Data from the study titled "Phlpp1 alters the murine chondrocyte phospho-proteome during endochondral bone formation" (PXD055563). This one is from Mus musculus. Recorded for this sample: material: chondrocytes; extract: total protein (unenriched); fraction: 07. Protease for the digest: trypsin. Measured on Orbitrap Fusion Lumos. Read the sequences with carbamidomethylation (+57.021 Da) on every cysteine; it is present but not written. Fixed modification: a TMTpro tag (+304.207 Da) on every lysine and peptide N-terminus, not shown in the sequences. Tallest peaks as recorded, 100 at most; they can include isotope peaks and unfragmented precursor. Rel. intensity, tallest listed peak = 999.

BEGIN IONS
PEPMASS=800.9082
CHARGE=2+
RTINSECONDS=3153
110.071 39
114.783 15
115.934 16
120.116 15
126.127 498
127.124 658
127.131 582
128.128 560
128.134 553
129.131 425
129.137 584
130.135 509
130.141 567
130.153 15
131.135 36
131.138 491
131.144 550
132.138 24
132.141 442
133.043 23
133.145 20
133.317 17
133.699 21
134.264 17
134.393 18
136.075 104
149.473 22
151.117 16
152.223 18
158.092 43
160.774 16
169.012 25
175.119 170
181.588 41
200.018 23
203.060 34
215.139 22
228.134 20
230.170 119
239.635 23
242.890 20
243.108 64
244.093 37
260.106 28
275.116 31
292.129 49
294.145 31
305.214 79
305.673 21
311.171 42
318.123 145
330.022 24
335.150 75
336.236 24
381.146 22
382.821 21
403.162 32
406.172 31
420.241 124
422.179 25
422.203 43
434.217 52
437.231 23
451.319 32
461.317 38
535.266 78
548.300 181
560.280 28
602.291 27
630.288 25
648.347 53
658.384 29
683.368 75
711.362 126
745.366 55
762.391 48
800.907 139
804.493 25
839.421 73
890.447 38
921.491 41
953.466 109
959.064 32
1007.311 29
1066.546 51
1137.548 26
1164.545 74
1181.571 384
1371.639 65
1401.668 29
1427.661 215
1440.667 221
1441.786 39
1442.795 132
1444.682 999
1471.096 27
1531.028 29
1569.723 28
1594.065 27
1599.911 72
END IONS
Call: DQYQNITVCR (0.99)
Modifications: only the fixed ones | Calculated mass: 1599.8000 Da | Precursor mass error: +1.2 ppm | Bonds covered: 9 of 9 | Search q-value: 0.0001 | Species: Mus musculus | Neutral mass: 1599.802 Da
Peaks accounted for: 126.127 [reporter], 127.124 [reporter], 127.131 [reporter], 128.128 [reporter], 128.134 [reporter], 129.131 [reporter], 129.137 [reporter], 130.135 [reporter], 130.141 [reporter], 131.135 [reporter], 131.138 [reporter], 131.144 [reporter], 132.138 [reporter], 132.141 [reporter], 133.043 [imm. C(cam)], 133.145 [reporter], 136.075 [imm. Y], 158.092 [y1-NH3], 175.119 [y1], 305.214 [tag ion], 318.123 [y2-NH3], 335.150 [y2], 406.172 [internal YQN], 420.241 [b1], 434.217 [y3], 535.266 [y4], 548.300 [b2], 648.347 [y5], 683.368 [a3], 711.362 [b3], 745.366 [y6-NH3], 762.391 [y6], 800.907 [parent^2+], 839.421 [b4], 890.447 [y7], 953.466 [b5], 1066.546 [b6], 1164.545 [y9-NH3], 1181.571 [y9]